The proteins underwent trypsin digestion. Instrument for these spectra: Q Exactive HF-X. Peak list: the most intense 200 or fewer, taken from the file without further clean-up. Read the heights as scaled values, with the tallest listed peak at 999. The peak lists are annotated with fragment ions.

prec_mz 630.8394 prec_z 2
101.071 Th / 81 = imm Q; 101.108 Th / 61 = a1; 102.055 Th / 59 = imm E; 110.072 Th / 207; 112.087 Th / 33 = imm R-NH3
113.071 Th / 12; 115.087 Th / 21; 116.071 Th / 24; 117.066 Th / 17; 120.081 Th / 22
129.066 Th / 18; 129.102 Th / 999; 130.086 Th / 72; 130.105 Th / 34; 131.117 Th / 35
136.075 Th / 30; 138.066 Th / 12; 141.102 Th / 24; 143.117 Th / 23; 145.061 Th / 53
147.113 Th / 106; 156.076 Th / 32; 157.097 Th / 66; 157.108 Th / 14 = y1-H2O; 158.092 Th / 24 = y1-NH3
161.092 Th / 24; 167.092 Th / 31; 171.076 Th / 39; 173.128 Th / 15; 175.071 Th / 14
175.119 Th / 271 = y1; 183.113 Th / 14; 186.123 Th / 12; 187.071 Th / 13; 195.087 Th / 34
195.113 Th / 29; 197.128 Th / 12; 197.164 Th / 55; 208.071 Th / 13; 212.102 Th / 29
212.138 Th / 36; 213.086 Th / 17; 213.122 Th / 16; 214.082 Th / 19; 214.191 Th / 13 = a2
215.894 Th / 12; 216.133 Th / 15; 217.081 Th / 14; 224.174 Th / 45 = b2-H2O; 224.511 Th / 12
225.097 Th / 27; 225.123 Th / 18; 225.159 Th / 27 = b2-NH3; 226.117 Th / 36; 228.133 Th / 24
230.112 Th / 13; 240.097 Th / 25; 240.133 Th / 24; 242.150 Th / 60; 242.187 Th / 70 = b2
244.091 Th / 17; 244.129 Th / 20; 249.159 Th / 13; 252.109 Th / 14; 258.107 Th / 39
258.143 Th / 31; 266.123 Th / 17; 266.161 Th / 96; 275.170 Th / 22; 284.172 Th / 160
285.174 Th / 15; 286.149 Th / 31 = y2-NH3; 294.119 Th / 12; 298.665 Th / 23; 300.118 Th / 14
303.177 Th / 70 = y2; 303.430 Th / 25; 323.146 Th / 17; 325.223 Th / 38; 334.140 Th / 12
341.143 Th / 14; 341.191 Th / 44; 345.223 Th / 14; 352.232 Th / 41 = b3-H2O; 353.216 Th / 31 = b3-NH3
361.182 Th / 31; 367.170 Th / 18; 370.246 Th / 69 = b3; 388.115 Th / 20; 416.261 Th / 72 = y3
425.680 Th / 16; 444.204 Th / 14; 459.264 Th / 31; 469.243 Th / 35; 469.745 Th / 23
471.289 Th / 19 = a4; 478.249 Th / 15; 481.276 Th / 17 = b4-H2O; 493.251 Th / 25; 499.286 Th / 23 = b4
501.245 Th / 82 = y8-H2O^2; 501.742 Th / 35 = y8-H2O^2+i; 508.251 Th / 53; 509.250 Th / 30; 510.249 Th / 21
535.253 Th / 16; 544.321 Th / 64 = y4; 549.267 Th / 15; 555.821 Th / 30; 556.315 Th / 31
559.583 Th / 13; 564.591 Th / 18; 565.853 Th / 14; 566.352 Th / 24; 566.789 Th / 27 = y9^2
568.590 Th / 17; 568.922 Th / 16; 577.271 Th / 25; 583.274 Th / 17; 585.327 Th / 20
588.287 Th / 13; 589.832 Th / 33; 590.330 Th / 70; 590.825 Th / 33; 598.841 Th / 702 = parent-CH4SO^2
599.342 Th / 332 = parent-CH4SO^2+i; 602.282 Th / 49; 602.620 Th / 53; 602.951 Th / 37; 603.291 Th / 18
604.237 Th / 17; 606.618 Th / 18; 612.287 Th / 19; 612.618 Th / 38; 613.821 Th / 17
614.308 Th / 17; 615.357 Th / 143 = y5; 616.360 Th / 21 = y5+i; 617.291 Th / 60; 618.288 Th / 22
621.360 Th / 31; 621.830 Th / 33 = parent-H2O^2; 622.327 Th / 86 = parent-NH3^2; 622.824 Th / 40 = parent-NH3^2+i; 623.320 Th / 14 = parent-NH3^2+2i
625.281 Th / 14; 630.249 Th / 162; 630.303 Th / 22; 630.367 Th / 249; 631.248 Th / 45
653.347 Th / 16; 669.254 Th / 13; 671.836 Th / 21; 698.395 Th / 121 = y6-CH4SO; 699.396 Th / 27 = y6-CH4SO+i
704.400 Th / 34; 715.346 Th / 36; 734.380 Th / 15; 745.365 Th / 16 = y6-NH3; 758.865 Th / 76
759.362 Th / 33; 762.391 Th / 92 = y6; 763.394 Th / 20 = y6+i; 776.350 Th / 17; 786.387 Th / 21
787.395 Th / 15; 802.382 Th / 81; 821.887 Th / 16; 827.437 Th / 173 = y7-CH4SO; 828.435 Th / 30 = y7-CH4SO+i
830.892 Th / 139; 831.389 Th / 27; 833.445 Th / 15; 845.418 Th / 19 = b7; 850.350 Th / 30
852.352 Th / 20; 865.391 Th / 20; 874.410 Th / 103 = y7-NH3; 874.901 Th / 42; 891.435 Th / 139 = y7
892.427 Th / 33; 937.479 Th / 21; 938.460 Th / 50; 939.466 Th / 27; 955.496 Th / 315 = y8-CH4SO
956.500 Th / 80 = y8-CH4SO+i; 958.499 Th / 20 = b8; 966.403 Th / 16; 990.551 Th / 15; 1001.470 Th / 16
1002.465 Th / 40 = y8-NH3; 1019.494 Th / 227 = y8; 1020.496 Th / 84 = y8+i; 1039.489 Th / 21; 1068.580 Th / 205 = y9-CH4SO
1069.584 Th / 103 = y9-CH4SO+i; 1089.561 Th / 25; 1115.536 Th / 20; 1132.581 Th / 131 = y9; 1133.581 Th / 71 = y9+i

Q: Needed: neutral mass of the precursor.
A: Taking the proton mass 1.00728 off the m/z and then multiplying by 2 gives 1259.664 Da.

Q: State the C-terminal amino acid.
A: That is arginine (R).

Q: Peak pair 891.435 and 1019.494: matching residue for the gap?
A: A difference of 128.059 is observed; it matches glutamine (Q), residue mass 128.059.

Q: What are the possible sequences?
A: KLQEM(+15.99)AQIQR
Assignment confidence: high
Alternatives: none

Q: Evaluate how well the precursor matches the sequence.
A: Taking 630.8401 as the calculated m/z, the error equals -1.1 ppm.